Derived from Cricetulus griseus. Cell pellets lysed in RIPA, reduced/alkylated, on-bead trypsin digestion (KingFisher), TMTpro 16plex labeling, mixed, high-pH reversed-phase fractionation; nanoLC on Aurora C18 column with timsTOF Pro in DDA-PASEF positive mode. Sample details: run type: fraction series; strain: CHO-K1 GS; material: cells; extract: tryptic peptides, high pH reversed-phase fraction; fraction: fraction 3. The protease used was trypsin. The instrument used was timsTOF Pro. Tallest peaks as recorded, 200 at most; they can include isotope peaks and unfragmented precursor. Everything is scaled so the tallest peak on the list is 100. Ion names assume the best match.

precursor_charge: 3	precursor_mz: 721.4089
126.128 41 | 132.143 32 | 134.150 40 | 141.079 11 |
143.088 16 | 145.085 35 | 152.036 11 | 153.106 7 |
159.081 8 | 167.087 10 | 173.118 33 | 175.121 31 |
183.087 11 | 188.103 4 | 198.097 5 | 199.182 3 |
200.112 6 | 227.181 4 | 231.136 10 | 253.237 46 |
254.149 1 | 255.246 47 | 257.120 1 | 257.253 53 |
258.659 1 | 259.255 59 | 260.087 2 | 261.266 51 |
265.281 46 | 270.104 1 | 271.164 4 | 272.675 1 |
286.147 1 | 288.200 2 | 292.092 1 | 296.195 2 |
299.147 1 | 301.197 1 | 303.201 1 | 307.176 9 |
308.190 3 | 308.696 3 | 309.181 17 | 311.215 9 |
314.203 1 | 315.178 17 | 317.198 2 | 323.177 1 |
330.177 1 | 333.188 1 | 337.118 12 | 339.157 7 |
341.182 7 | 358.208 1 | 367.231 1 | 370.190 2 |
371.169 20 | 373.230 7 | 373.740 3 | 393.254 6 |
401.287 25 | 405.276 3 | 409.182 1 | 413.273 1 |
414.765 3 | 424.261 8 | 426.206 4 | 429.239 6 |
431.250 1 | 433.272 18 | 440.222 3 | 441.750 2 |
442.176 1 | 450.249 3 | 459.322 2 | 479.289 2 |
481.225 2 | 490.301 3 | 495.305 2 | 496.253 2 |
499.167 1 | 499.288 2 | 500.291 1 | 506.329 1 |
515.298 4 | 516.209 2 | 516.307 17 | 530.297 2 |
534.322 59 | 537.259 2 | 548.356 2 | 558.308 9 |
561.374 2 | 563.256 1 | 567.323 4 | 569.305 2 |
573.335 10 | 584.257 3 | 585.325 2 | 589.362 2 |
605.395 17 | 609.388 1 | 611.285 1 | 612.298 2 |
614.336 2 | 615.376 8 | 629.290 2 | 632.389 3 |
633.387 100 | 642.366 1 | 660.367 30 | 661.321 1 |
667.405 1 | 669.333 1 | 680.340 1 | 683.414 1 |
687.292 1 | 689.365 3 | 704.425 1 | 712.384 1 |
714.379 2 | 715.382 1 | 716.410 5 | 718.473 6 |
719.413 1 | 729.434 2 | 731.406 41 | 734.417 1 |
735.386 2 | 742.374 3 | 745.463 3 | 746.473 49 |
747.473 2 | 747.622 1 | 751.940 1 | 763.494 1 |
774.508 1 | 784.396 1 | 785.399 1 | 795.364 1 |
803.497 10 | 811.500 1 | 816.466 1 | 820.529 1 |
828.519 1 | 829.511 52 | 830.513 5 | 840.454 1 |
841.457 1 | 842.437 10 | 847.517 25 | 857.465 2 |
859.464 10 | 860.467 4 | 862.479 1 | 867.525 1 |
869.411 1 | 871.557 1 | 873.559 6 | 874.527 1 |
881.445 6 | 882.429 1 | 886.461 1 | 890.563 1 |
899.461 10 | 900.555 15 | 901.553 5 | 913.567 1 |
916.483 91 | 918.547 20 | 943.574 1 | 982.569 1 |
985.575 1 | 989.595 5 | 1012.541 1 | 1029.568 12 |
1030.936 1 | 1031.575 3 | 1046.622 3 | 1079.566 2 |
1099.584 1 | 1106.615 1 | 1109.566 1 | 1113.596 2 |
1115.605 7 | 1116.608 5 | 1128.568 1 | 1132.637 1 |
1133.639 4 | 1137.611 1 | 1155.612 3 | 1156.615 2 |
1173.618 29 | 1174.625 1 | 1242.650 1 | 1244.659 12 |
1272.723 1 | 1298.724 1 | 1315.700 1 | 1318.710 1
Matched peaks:
633.39 → b3
916.48 → y9
534.32 → b2
829.51 → b5-H2O
746.47 → b4
731.41 → y7
126.13 → reporter ion
134.15 → reporter ion
132.14 → reporter ion
175.12 → y1
660.37 → y6
1173.62 → y12
847.52 → b5
401.29 → y3
918.55 → b6
433.27 → b1
605.40 → a3
516.31 → y4
900.56 → b6-H2O
1029.57 → y10
1244.66 → y13
573.34 → y5
842.44 → y8-NH3
859.46 → y8
899.46 → y9-NH3
615.38 → b3-H2O
718.47 → a4
830.51 → b5-H2O isotope
989.60 → b7
901.55 → b6-H2O isotope
860.47 → y8 isotope
1133.64 → b9
405.28 → a1
1155.61 → y12-H2O
1046.62 → b8
747.47 → b4 isotope
288.20 → y2
729.43 → b4-NH3
1156.62 → y12-H2O isotope
499.29 → y4-NH3
714.38 → y7-NH3
260.09 → internal SGD
500.29 → y4-NH3 isotope
1315.70 → y14
1099.58 → y11-NH3
1012.54 → y10-NH3
506.33 → a2
1174.63 → y12 isotope
890.56 → a6
258.66 → y4++
642.37 → y6-H2O
715.38 → y7-NH3 isotope
Leading candidate: (tmtpro)-QTVLTAAGSIGQASGDLLR
Reliability: confident, 99%
Theoretical neutral mass: 2161.2027 Da
Matched intensity: 52%
Precursor neutral mass: 2161.205 Da